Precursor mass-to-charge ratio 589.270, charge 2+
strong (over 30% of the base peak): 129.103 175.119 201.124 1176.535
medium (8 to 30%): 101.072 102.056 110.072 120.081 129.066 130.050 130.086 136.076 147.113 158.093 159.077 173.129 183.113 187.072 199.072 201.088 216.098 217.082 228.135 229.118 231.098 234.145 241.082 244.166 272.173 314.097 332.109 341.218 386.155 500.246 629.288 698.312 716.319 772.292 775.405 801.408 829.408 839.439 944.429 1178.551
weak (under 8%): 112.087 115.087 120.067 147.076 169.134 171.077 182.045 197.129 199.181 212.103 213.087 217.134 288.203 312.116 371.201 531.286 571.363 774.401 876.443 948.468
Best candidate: RVEDESLDNT, firm
Share of listed intensity explained: 23%; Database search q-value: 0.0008; From protein: Cohesin subunit SA-1 (STAG1, Q8WVM7); Location: 1088-1097; Species: Homo sapiens; Cleavage: one end was not made by the enzyme
Peak identities: y1 = 120.07 | b4 = 500.25 | b5 = 629.29 | b6 = 716.32 | b7 = 829.41 | b8 = 944.43 | y1-H2O = 102.06 | y2-H2O = 216.10 | y2-NH3 = 217.08 | y3-NH3 = 332.11 | b6-H2O = 698.31 | a7 = 801.41 | immonium R-NH3 = 112.09

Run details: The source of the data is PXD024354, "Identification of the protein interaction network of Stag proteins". Biological source: Homo sapiens. Experimental condition: strain: HCT116 RAD21-mAID-mClover OsTIR1; material: chromatin-bound protein immunoprecipitate. Digestion: trypsin. The instrument was Q Exactive. Processing: isotope clusters collapsed and converted to charge 1; other peaks left as measured.